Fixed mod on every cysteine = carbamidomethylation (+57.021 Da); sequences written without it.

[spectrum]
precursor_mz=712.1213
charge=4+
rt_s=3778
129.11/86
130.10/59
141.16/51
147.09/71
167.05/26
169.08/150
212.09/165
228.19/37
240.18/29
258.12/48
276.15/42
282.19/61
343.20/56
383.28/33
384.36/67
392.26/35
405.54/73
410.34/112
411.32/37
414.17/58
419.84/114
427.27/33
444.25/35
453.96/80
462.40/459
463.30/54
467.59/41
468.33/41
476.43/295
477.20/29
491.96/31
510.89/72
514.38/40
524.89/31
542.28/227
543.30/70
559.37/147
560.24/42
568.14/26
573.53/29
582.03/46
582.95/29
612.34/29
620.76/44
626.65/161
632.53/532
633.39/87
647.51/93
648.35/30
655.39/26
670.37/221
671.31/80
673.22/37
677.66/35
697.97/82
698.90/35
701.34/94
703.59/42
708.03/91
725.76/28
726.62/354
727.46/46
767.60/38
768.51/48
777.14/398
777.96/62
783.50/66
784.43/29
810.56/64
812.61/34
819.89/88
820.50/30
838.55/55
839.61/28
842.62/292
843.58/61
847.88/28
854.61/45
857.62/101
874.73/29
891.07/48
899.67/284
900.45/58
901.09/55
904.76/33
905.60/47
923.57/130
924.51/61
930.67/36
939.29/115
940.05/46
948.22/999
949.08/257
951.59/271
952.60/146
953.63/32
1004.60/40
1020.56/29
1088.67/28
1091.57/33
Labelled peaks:
948.22 y18++
632.53 y18+++
777.14 y15++ or b14++
726.62 y14++ or b13++
476.43 b8++
842.62 y16++
899.67 y17++
951.59 b8
542.28 b4
670.37 b5
952.60 b8 13C
923.57 a8
419.84 b7++
857.62 y8 or b24+++
701.34 y7
647.51 b11++ or y12++
819.89 b23+++
129.11 a1 or y1-H2O
697.97 y13++ or b12++
671.31 b5 13C
147.09 y1
543.30 b4 13C
414.17 b3
838.55 b7
258.12 y2-H2O
276.15 y2
1004.60 y19++
228.19 b2
1091.57 y10
820.50 b7-H2O
1020.56 y9
1088.67 y21++
839.61 b7 13C
Putative peptide: RAWQKPAIPNMTGTAMAYRPSGALEK, 99%
Explained intensity: 56%
Cleavages seen: 14 of 25
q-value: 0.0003
Observed mass: 2844.456 Da

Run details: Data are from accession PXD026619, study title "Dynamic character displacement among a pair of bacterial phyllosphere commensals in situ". Species listed for the study: Rhizobium sp. Leaf68 and Sphingomonas sp. Leaf257. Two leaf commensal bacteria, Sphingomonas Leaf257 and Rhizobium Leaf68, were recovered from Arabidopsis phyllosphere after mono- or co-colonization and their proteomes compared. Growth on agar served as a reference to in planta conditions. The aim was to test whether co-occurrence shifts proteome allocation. Cleaved with trypsin. MS2 spectra: HCD, acquired on Orbitrap Fusion. Fragment tolerance: 0.5 m/z.